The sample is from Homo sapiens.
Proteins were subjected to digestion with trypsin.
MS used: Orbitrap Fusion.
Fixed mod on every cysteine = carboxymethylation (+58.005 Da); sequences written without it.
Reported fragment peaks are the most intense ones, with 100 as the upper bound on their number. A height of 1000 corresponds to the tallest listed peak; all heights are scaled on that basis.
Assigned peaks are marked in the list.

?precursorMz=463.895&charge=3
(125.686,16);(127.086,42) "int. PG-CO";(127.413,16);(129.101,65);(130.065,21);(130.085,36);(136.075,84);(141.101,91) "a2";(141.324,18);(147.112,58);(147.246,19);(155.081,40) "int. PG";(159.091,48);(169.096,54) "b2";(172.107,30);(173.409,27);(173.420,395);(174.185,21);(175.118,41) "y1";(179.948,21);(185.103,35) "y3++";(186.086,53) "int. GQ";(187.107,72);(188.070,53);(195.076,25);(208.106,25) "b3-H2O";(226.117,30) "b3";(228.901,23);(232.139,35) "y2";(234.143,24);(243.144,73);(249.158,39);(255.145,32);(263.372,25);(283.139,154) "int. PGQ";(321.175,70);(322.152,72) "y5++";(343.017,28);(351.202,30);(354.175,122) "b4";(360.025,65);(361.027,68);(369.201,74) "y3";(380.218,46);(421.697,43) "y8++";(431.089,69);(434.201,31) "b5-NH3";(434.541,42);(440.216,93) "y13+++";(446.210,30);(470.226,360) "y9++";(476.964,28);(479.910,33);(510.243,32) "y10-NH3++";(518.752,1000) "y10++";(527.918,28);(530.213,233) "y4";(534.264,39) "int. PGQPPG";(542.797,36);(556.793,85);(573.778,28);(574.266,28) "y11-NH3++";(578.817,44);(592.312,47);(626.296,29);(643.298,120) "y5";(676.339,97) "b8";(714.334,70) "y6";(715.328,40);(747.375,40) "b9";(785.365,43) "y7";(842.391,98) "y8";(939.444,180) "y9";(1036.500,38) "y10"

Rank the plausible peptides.
#1 APGQPPGAALCHGR: near certain, 99%